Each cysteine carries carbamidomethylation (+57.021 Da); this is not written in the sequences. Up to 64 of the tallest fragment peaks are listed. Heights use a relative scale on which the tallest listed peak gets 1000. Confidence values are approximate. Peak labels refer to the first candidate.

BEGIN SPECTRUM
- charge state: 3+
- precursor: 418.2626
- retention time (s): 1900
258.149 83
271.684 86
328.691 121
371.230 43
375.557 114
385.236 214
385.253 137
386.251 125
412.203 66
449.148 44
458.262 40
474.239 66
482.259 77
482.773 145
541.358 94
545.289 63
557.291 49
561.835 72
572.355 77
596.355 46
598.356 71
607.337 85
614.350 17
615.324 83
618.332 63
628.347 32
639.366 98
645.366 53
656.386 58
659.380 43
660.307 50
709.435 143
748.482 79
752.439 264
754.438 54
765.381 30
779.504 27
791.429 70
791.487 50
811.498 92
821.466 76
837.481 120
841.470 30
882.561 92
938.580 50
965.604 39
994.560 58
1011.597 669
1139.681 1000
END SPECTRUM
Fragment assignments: 385.253 (y3); 541.358 (y4); 656.386 (y5); 328.691 (y5^2); 385.236 (y6^2); 882.561 (y7); 1011.597 (y8); 1139.681 (y9); 371.230 (b3); 639.366 (y5-NH3); 752.439 (y6-NH3); 994.560 (y8-NH3); 561.835 (y9-NH3^2)
Match: IKELLDRPIR
P(correct): 99%
Formula: C56H101N17O15; Theoretical neutral mass: 1251.7663 Da; Precursor error: -0.3 ppm; Explained intensity: 55%; Backbone bonds with an ion: 7 of 9; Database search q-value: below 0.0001; Taxon: Flavobacterium johnsoniae; Measured neutral mass: 1251.766 Da; Stretches of unproven order: P8-R10

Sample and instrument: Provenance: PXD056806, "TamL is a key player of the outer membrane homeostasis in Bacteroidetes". The sample originates from Flavobacterium johnsoniae. Conditions of this sample: medium: CYE medium. Proteolysis was carried out with trypsin. The mass spectrometer was timsTOF Pro.